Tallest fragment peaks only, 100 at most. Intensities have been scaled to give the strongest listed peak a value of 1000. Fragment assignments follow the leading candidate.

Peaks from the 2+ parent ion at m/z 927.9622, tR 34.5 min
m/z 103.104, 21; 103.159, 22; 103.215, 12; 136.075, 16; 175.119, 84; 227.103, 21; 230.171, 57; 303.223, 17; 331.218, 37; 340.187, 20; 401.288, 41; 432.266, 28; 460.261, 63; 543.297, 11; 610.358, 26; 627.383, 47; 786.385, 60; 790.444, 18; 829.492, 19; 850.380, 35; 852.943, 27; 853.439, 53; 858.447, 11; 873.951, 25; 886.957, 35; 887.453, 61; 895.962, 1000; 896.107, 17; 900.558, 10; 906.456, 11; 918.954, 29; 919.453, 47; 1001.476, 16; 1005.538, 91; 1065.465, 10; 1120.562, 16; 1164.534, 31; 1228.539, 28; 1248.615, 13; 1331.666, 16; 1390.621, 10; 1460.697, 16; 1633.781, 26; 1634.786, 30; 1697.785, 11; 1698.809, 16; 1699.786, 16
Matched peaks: 175.119 y1, 401.288 y3, 627.383 y5, 790.444 y6, 1005.538 y8, 1120.562 y9, 1248.615 y10, 331.218 b1, 460.261 b2, 850.380 b5, 1065.465 b7, 1228.539 b8, 610.358 y5-NH3, 1331.666 y11-CH4SO, 1460.697 y12-CH4SO, 543.297 b3-CH4SO, 786.385 b5-CH4SO, 1001.476 b7-CH4SO, 1164.534 b8-CH4SO, 303.223 a1, 432.266 a2, 895.962 p-CH4SO(2+), 918.954 p-H2O(2+), 919.453 p-NH3(2+), 340.187 internal PEI, 136.075 Y immonium, 230.171 cleaved tag
Candidate: [+229.1629]-TEM[+15.9949]QDNTYPEILR 0.99
Modified residues: a TMT 6/10/11-plex tag on the N-terminus and oxidation on M3
Chemical formula: C76[13C]4H128N19[15N]O28S
Matched intensity: 80%
Cleavages seen: 9 of 12
Protein: RNA helicase (Dhx15, D3ZD97)
Location: 493-505
Protein's organism: Rattus norvegicus
Residues whose order the peaks leave open: N6-T7, P9-E10

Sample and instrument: The sample is from Rattus norvegicus. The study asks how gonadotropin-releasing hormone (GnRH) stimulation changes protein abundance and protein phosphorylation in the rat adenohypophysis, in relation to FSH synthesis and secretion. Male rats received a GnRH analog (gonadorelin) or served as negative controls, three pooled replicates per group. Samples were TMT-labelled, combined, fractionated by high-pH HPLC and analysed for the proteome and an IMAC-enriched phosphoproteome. The sample: material: adenohypophysis; multiplexed conditions: negative control and GnRH (gonadorelin) treated. Digestion protease: trypsin. MS instrument: Q Exactive HF | fragmentation: HCD.